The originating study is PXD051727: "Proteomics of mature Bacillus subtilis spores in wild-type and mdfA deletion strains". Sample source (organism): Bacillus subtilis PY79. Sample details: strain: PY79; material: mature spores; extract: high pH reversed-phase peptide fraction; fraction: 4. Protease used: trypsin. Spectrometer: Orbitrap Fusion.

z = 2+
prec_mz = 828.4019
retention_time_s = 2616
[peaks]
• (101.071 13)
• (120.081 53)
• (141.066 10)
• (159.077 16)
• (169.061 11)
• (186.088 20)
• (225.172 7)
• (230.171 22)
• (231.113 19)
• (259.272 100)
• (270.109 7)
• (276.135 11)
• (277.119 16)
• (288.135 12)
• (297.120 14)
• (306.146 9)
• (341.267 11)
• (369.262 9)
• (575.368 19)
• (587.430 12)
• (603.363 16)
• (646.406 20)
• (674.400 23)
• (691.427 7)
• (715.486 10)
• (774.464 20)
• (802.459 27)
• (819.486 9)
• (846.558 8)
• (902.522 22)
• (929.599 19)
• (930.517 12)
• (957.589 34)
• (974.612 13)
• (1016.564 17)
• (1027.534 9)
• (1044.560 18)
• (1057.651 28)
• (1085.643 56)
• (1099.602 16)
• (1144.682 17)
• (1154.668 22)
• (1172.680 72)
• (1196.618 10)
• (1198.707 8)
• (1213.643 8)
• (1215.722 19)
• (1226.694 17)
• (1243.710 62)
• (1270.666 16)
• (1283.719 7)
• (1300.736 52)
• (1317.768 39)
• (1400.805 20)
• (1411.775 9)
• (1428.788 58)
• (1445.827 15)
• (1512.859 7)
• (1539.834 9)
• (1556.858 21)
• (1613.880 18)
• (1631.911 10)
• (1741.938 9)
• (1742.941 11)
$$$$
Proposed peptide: RLVSFAQQNM[+15.9949]GGGQF, probability 0.85; another sequence or form, probability 0.15
Modified residues: oxidation on M10
Elemental formula: C71H110N22O22S
Monoisotopic mass: 1654.7886 Da
Precursor mass error: +0.4 ppm
Intensity explained: 24%
From protein: Small, acid-soluble spore protein A (sspA, P04831)
Organism: Bacillus subtilis
Neutral mass: 1654.789 Da
Ions assigned:
120.081 imm F
802.459 b7
674.400 b6
902.522 a8
646.406 a6
774.464 a7
575.368 a5
1044.560 b9
1016.564 a9
603.363 b5
277.119 y2-17
101.071 imm Q
930.517 b8
341.267 a3
276.135 y2-18
369.262 b3
1027.534 b9-17